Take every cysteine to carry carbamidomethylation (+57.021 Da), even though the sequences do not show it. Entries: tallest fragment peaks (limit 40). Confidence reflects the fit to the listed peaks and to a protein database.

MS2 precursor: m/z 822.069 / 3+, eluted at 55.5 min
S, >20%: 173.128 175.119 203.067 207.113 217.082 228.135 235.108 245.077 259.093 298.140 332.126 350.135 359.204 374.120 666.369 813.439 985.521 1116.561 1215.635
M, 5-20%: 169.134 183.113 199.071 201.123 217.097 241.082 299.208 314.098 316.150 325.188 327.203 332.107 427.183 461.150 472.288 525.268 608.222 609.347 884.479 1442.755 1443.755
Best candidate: FSDEEVDTVGGLVMTAFGHLPSR (prob. 0.99)
Molecular formula: C108H166N28O36S; Calculated monoisotopic mass: 2463.1740 Da; Matched intensity: 94%; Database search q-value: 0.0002; Source protein: Magnesium and cobalt efflux protein CorC (vah2, Q4LEW7); Residues: 229-251; Taxon: Vibrio anguillarum; Stretches of unproven order: F1-S2, V6-V9, G10-L12, P21-S22
Marked peaks: [(175.119, "y1"), (359.204, "y3"), (472.288, "y4"), (609.347, "y5"), (666.369, "y6"), (813.439, "y7"), (884.479, "y8"), (985.521, "y9"), (1116.561, "y10"), (1215.635, "y11"), (1442.755, "y14"), (235.108, "b2"), (350.135, "b3"), (608.222, "b5"), (228.135, "y4-17(2+)"), (217.097, "b2-18"), (332.126, "b3-18"), (207.113, "a2"), (173.128, "int(TV-28)"), (183.113, "int(TV-18)"), (199.071, "int(DT-18)"), (201.123, "int(TV)"), (203.067, "int(SD)"), (217.082, "int(DT)"), (241.082, "int(EE-18)"), (245.077, "int(DE)"), (259.093, "int(EE)"), (298.140, "int(VDT-18)"), (314.098, "int(SDE-18)"), (316.150, "int(VDT)"), (327.203, "int(VGGL)"), (332.107, "int(SDE)"), (374.120, "int(DEE)"), (461.150, "int(SDEE)"), (1443.755, "y14 M+1")]

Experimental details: The sample analysed here came from Vibrio anguillarum. The protease used was trypsin. Peptides were fragmented with HCD and the spectra were recorded on Q Exactive.